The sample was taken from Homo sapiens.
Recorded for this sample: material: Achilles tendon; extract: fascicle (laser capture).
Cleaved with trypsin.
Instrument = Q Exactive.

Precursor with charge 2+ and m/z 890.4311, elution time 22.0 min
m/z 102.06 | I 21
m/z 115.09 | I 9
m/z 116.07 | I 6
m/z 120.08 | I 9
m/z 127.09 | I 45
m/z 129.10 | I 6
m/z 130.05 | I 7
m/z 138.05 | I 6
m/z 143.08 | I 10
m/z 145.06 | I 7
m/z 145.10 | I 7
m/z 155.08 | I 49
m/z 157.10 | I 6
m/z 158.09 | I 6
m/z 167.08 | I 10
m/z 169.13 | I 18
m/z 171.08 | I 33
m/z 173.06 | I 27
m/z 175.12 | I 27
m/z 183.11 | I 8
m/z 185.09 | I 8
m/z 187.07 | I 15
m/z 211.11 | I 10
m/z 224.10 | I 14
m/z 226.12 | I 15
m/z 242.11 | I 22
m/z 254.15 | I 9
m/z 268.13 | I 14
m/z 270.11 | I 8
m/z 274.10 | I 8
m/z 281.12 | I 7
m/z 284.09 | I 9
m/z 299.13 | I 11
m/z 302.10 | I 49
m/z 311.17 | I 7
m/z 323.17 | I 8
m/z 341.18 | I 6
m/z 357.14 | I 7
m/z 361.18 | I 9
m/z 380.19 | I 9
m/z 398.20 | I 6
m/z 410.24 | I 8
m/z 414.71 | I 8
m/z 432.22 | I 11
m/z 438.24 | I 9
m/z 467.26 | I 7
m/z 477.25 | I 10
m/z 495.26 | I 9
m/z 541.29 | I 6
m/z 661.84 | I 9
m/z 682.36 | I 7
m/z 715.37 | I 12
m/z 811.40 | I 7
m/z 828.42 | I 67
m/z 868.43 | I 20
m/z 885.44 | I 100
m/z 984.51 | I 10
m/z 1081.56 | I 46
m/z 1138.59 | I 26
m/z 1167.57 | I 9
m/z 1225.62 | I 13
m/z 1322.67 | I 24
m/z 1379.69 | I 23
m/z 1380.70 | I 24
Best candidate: DGEVGPSGPVGP(ox)P(ox)GLAGER
Match probability: 0.75
Precursor neutral mass: 1778.848 Da
Peak annotations:
m/z 102.06 | I 21 | id imm E
m/z 115.09 | I 9 | id ?
m/z 116.07 | I 6 | id ?
m/z 120.08 | I 9 | id ?
m/z 127.09 | I 45 | id internal-GP-CO
m/z 129.10 | I 6 | id internal-VG-CO
m/z 130.05 | I 7 | id ?
m/z 138.05 | I 6 | id ?
m/z 143.08 | I 10 | id internal-GP(ox)-CO
m/z 145.06 | I 7 | id a2
m/z 145.10 | I 7 | id ?
m/z 155.08 | I 49 | id internal-GP
m/z 157.10 | I 6 | id internal-VG
m/z 158.09 | I 6 | id y1-NH3
m/z 167.08 | I 10 | id internal-PS-H2O
m/z 169.13 | I 18 | id ?
m/z 171.08 | I 33 | id internal-GP(ox)
m/z 173.06 | I 27 | id b2
m/z 175.12 | I 27 | id y1
m/z 183.11 | I 8 | id ?
m/z 185.09 | I 8 | id internal-PS
m/z 187.07 | I 15 | id internal-GE
m/z 211.11 | I 10 | id ?
m/z 224.10 | I 14 | id internal-GPS-H2O
m/z 226.12 | I 15 | id ?
m/z 242.11 | I 22 | id internal-GPS
m/z 254.15 | I 9 | id internal-VGP
m/z 268.13 | I 14 | id ?
m/z 270.11 | I 8 | id ?
m/z 274.10 | I 8 | id a3
m/z 281.12 | I 7 | id ?
m/z 284.09 | I 9 | id b3-H2O
m/z 299.13 | I 11 | id internal-GPSG
m/z 302.10 | I 49 | id b3
m/z 311.17 | I 7 | id internal-GPVG
m/z 323.17 | I 8 | id ?
m/z 341.18 | I 6 | id internal-VGPS
m/z 357.14 | I 7 | id ?
m/z 361.18 | I 9 | id y3
m/z 380.19 | I 9 | id ?
m/z 398.20 | I 6 | id ?
m/z 410.24 | I 8 | id ?
m/z 414.71 | I 8 | id ?
m/z 432.22 | I 11 | id y4
m/z 438.24 | I 9 | id internal-PSGPV
m/z 467.26 | I 7 | id ?
m/z 477.25 | I 10 | id ?
m/z 495.26 | I 9 | id internal-PSGPVG
m/z 541.29 | I 6 | id y11^2
m/z 661.84 | I 9 | id y14^2
m/z 682.36 | I 7 | id ?
m/z 715.37 | I 12 | id y7
m/z 811.40 | I 7 | id y8-NH3
m/z 828.42 | I 67 | id y8
m/z 868.43 | I 20 | id ?
m/z 885.44 | I 100 | id y9
m/z 984.51 | I 10 | id y10
m/z 1081.56 | I 46 | id y11
m/z 1138.59 | I 26 | id y12
m/z 1167.57 | I 9 | id ?
m/z 1225.62 | I 13 | id y13
m/z 1322.67 | I 24 | id y14
m/z 1379.69 | I 23 | id y15
m/z 1380.70 | I 24 | id y15 M+1